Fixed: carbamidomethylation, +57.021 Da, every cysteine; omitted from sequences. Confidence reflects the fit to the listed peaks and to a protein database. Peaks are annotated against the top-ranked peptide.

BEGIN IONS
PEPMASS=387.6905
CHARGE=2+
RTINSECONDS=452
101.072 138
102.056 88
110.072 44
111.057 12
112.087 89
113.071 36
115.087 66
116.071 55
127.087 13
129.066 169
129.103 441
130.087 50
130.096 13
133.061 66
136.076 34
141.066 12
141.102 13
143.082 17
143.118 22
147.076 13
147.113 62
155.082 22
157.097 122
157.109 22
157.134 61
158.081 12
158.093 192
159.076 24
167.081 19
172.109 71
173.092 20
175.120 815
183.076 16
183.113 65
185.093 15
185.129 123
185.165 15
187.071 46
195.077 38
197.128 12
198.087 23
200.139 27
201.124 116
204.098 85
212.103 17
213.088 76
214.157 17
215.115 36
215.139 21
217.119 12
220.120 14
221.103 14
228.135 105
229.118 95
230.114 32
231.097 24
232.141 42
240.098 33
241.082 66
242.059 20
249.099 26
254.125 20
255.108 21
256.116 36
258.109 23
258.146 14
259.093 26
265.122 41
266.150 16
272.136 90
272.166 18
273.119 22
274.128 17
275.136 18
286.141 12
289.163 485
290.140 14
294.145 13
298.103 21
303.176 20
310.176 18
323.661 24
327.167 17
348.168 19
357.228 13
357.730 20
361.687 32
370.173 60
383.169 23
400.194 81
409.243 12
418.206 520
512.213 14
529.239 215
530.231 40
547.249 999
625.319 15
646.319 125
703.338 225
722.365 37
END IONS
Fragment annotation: y5+ = 547.249, y1+ = 175.120, y4+ = 418.206, y5-H2O+ = 529.239, y1-NH3+ = 158.093, internal AG = 129.066, a1+ = 101.072, y6+ = 646.319, internal VE-CO = 201.124, b2+ = 228.135, internal VE = 229.118, immonium R-NH3 = 112.087, immonium E = 102.056, y4-H2O+ = 400.194, internal DA = 187.071, y2+ = 232.141, y5-H2O++ = 265.122, y2-NH3+ = 215.115, a2+ = 200.139, internal DA-CO = 159.076, y6++ = 323.661, y1-H2O+ = 157.109, y3+ = 303.176, y5++ = 274.128
Candidate peptides: {"QVEDAGR": 0.98}
Mods: none | Theoretical neutral mass: 773.3668 Da | Precursor error: -0.4 ppm | Intensity explained: 54% | Species: Homo sapiens | Order not shown by the fragments: none

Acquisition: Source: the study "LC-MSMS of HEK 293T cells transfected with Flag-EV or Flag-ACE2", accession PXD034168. The biological material was derived from Homo sapiens. Recorded for this sample: strain: HEK293T; material: cell lysate; genotype: Flag empty vector; treatment: bait: none (Flag empty vector control); extract: anti-FLAG M2 immunoprecipitation, whole gel lane. The protease used was trypsin. Note that the data were acquired on Q Exactive HF with HCD fragmentation.